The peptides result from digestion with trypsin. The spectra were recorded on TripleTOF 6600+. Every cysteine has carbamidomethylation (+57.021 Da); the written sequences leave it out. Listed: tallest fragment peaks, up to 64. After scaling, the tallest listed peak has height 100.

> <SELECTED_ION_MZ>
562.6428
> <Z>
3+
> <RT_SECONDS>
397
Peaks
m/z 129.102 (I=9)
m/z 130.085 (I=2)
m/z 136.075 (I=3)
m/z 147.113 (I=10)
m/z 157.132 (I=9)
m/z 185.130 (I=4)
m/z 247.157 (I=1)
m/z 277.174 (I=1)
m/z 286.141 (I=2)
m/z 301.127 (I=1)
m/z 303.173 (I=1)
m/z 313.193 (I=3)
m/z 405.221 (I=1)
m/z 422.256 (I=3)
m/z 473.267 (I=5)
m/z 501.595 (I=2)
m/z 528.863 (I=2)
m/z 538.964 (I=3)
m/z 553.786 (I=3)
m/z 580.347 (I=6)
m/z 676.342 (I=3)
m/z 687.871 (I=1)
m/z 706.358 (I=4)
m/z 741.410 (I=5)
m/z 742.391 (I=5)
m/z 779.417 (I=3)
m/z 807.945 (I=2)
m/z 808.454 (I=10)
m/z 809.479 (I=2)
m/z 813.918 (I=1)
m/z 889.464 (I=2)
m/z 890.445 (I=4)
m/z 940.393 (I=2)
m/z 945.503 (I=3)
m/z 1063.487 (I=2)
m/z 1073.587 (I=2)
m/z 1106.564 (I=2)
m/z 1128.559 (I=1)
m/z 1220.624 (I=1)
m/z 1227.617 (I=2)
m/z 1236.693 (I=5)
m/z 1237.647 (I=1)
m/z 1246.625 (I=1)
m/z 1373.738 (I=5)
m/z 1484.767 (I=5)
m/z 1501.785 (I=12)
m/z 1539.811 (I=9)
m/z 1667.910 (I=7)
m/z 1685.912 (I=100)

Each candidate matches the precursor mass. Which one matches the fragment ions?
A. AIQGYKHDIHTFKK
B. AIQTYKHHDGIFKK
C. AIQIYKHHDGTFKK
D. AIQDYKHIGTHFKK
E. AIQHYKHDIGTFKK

E, peptide AIQHYKHDIGTFKK.

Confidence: 99%
Labelled peaks:
147.113,y1
580.347,y5
808.454,y7
945.503,y8
473.267,y8++
1236.693,y10
1373.738,y11
1501.785,y12
807.945,y13++
538.964,y13+++
185.130,b2
313.193,b3
741.410,b6
1106.564,b9
553.786,b9++
706.358,b12++
1539.811,b13
129.102,y1-H2O
130.085,y1-NH3
1484.767,y12-NH3
742.391,y12-H2O++
1246.625,b11-H2O
157.132,a2
1685.912,p
286.141,internal DIG
136.075,imm(Y)